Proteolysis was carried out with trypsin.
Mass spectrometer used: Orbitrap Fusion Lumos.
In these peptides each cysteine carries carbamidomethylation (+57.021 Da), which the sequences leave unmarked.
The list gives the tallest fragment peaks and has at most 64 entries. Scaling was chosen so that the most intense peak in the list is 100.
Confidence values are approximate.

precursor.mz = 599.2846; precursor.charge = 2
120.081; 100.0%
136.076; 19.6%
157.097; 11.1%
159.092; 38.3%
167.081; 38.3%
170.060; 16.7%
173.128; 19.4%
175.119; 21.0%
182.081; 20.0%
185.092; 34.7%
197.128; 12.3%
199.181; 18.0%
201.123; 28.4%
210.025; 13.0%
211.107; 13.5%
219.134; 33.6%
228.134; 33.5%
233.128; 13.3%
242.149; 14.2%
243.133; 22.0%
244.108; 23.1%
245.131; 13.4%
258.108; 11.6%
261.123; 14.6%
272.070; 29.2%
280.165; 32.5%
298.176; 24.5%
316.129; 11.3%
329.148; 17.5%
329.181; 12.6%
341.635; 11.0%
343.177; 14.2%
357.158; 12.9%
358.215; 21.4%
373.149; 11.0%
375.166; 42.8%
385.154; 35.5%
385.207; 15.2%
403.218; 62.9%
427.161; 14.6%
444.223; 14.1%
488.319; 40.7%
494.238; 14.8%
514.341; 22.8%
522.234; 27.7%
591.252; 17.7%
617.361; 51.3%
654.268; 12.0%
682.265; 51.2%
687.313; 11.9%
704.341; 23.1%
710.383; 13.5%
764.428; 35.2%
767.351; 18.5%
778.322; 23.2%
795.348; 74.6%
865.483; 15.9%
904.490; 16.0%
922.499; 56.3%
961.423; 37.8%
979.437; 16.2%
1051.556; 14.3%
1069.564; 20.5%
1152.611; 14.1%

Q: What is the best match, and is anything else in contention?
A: PYNFCLPSLS
Match confidence: confident, 99%

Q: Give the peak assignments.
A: imm(F) = 120.081, imm(Y) = 136.076, y2-H2O = 201.123, y2 = 219.134, a2 = 233.128, b2 = 261.123, int LPS-H2O = 280.165, int LPS = 298.176, b3-H2O = 357.158, b3 = 375.166, y4-H2O = 385.207, y4 = 403.218, a4 = 494.238, b4 = 522.234, a5 = 654.268, b5 = 682.265, a6 = 767.351, b6-NH3 = 778.322, b6 = 795.348, b8-H2O = 961.423, b8 = 979.437

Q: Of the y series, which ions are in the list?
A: y2 and y4.

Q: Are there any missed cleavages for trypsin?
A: None present.

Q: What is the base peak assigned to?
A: At m/z 120.081 the ion is imm(F), which denotes the immonium ion of phenylalanine.